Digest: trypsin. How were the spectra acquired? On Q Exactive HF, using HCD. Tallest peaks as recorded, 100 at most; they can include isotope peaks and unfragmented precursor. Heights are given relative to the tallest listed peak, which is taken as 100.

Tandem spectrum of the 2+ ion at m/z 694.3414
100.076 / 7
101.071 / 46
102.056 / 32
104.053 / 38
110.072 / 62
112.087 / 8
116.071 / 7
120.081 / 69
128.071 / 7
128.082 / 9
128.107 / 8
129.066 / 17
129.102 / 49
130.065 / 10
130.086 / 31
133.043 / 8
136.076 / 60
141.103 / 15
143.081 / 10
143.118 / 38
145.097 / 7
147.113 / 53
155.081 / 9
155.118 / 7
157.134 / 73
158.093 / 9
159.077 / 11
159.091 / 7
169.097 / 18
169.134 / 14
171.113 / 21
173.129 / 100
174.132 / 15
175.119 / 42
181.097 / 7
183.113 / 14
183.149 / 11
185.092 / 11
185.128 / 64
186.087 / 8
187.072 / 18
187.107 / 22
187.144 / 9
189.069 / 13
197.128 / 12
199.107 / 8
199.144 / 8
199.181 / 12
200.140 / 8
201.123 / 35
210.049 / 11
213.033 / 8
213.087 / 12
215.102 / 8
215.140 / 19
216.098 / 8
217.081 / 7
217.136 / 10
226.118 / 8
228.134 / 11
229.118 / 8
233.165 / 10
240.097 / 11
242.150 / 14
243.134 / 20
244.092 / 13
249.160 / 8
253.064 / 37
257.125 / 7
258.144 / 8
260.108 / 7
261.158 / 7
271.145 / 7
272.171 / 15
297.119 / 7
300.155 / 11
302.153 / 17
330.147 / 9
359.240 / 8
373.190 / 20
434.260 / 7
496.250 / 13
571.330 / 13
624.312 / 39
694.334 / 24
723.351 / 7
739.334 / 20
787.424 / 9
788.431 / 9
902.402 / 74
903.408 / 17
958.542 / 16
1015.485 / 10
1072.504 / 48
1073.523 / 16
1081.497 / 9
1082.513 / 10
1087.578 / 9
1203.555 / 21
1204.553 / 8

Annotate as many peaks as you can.
imm Q (101.07), imm M (104.05), imm R-NH3 (112.09), imm F (120.08), imm Y (136.08), a2+ (157.13), y1-NH3+ (158.09), y1+ (175.12), b2+ (185.13), internal-LMG (302.15), b4+ (373.19), y4+ (496.25), y5+ (624.31), precursor++ (694.33), y6+ (739.33), y7+ (902.40), y7+ M+1 (903.41), y8+ (1015.49), y9+ (1072.50), y10+ (1203.56), y10+ M+1 (1204.55)

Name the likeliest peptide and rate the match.
ALMGIYDQFSSR, 0.99

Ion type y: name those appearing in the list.
y1, y4, y5, y6, y7, y8, y9 and y10.

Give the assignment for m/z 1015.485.
m/z 1015.485: y8+, the last 8 residues (IYDQFSSR), charge 1+.

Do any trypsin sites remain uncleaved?
No, none.